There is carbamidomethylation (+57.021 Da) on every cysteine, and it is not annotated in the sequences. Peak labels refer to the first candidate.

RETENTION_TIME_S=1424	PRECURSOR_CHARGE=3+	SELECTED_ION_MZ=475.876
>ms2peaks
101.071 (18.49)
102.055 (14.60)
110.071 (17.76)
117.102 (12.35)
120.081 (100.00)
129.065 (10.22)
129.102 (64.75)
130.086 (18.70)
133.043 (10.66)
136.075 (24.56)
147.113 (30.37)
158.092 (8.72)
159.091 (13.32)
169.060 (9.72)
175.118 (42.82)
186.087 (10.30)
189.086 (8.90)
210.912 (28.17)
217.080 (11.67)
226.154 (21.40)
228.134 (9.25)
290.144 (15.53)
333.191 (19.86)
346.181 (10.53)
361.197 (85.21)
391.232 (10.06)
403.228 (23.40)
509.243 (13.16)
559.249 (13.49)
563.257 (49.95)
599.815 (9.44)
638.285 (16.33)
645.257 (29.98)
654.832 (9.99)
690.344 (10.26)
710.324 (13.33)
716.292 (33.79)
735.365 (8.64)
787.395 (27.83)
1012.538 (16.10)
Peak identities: y1 = 175.12 | y2 = 290.14 | y3 = 403.23 | y4 = 563.26 | y5 = 710.32 | b6 = 645.26 | b7 = 716.29 | y1-NH3 = 158.09 | F immonium = 120.08 | C(cam) immonium = 133.04
Likeliest peptide: SGNRDDAFCIDR [99%]
Theoretical neutral mass: 1424.6103 Da; Matched intensity: 36%; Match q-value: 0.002; From protein: Protocadherin-like protein (LOC116305706, A0A6P8J133); Protein positions: 1235-1246; Observed mass: 1424.606 Da; Order not shown by the fragments: S1-D6

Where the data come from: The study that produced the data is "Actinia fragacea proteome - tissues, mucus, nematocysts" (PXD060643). This one is from Actinia fragacea. Sample conditions: extract: SDT buffer protein extract, trypsin digest. The proteins had been digested by trypsin. Acquired on Q Exactive HF with HCD.